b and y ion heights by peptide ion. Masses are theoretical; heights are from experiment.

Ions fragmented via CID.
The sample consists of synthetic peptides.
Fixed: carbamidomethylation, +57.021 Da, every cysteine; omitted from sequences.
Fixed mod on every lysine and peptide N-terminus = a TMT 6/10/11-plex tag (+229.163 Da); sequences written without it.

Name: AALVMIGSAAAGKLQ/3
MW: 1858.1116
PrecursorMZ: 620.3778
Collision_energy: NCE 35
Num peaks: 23
260.160 12 y2+
301.207 1 b1+
373.242 5 y5++
408.761 5 y6++
444.279 2 y7++
485.328 5 b3+
487.795 5 y8++
516.306 2 y9++
584.397 35 b4+
638.368 1 y11++
674.440 57 y4+
687.902 1 y12++
715.437 7 b5+
744.445 2 y13++
745.477 20 y5+
779.963 2 y14++
800.486 100 b13++
816.514 8 y6+
828.521 10 b6+
857.029 82 b14++
885.543 2 b7+
972.575 1 b8+
1114.649 1 b10+

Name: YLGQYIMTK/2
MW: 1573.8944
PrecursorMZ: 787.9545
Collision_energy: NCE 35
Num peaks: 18
376.276 100 y1+
393.234 50 b1+
442.759 14 y5++
477.323 40 y2+
506.318 47 b2+
535.299 3 y7++
563.339 34 b3+
608.364 56 y3+
691.398 50 b4+
721.448 61 y4+
854.461 41 b5+
884.511 49 y5+
967.545 44 b6+
1012.570 24 y6+
1069.591 91 y7+
1098.586 26 b7+
1182.675 67 y8+
1199.633 34 b8+

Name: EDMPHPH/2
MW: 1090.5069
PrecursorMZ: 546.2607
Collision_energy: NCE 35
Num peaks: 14
156.077 2 y1+
253.130 40 y2+
359.213 2 b1+
390.188 4 y3+
420.200 26 b5++
468.726 8 b6++
474.240 40 b2+
487.241 3 y4+
605.280 12 b3+
618.282 17 y5+
702.333 5 b4+
733.309 1 y6+
839.392 100 b5+
936.445 1 b6+

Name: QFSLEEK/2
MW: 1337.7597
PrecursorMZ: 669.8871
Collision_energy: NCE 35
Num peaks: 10
358.229 40 b1+
376.276 30 y1+
505.297 64 b2+
592.329 30 b3+
634.361 28 y3+
705.413 17 b4+
747.445 24 y4+
834.456 100 b5+
963.498 36 b6+
981.545 92 y6+

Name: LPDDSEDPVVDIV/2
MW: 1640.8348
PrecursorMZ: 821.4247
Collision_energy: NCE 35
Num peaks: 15
343.254 58 b1+
346.197 8 y3+
440.307 8 b2+
445.266 8 y4+
641.387 67 y6+
670.361 17 b4+
756.414 25 y7+
757.393 42 b5+
886.436 33 b6+
972.488 17 y9+
1001.462 100 b7+
1197.584 42 b9+
1296.652 50 b10+
1299.595 100 y12+
1411.679 100 b11+

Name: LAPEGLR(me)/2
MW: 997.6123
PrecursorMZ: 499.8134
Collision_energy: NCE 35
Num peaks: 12
189.135 32 y1+
302.219 2 y2+
343.254 43 b1+
359.240 84 y3+
414.291 76 b2+
488.283 3 y4+
511.344 7 b3+
585.336 66 y5+
640.387 100 b4+
656.373 70 y6+
697.408 40 b5+
810.492 76 b6+

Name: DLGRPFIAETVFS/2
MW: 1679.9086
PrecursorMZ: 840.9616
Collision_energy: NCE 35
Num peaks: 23
253.118 1 y2+
345.197 13 b1+
458.281 4 b2+
514.808 2 b7++
515.303 5 b3+
550.327 8 b8++
612.325 1 y11++
614.848 32 b9++
653.314 1 y6+
665.372 89 b10++
668.867 1 y12++
671.404 7 b4+
714.906 100 b11++
766.398 2 y7+
768.457 3 b5+
915.525 1 b6+
1028.609 3 b7+
1099.646 2 b8+
1223.642 1 y11+
1228.689 2 b9+
1329.736 2 b10+
1336.726 3 y12+
1428.805 1 b11+

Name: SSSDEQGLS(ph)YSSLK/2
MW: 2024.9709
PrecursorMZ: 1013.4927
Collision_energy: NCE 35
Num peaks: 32
317.202 2 b1+
376.276 48 y1+
404.234 3 b2+
489.360 14 y2+
491.266 8 b3+
553.788 1 y7++
576.392 13 y3+
582.299 2 y8++
606.293 75 b4+
646.328 4 y9++
663.424 22 y4+
735.336 26 b5+
768.363 4 y11++
811.879 7 y12++
826.487 50 y5+
855.395 13 y13++
863.394 30 b6+
920.416 100 b7+
993.486 14 y6+
1033.500 20 b8+
1106.570 3 y7+
1163.591 11 y8+
1200.498 2 b9+
1291.650 4 y9+
1363.562 2 b10+
1420.692 8 y10+
1450.594 2 b11+
1535.719 5 y11+
1537.626 2 b12+
1622.751 3 y12+
1650.710 11 b13+
1709.783 3 y13+

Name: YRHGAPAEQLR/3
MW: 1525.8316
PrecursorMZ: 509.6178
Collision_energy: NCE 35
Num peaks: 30
175.119 22 y1+
273.156 3 y4++
275.171 9 b2++
288.203 3 y2+
343.700 4 b3++
357.201 29 y6++
372.211 14 b4++
392.719 6 y7++
393.234 28 b1+
407.730 17 b5++
416.262 21 y3+
421.230 2 y8++
456.256 8 b6++
489.759 24 y9++
491.775 36 b7++
545.304 11 y4+
549.335 12 b2+
556.296 66 b8++
567.810 4 y10++
616.341 12 y5+
620.325 100 b9++
676.867 69 b10++
686.394 55 b3+
713.394 70 y6+
743.415 1 b4+
784.431 8 y7+
814.452 5 b5+
841.453 16 y8+
978.512 7 y9+
1111.585 1 b8+

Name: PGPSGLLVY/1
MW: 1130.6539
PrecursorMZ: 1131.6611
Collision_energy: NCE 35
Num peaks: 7
384.244 3 b2+
568.329 6 b4+
625.351 14 b5+
738.435 45 b6+
748.424 1 y7+
851.519 87 b7+
950.587 100 b8+

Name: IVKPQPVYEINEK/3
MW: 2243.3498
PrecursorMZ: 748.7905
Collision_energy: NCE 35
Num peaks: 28
343.254 13 b1+
376.276 19 y1+
400.294 30 b3++
442.323 9 b2+
448.820 3 b4++
505.318 15 y2+
512.779 100 y6++
561.376 8 b6++
562.313 5 y7++
610.840 96 y8++
619.361 44 y3+
692.442 30 b8++
723.396 2 y10++
732.445 29 y4+
756.963 71 b9++
799.581 24 b3+
813.505 34 b10++
861.488 27 y5+
870.527 22 b11++
902.024 16 y11++
935.048 22 b12++
951.559 26 y12++
1024.692 60 b5+
1123.620 4 y7+
1220.813 31 b7+
1383.876 1 b8+
1445.784 14 y10+
1512.919 1 b9+

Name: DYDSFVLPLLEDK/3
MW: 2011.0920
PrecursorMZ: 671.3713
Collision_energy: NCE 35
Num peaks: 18
367.218 2 y4++
376.276 27 y1+
472.287 80 y6++
491.303 58 y2+
528.829 26 y7++
578.363 2 y8++
620.345 100 y3+
623.287 3 b3+
651.897 2 y9++
710.319 2 b4+
733.429 27 y4+
846.513 4 y5+
857.388 18 b5+
943.566 51 y6+
956.456 45 b6+
1056.650 2 y7+
1069.540 93 b7+
1279.677 4 b9+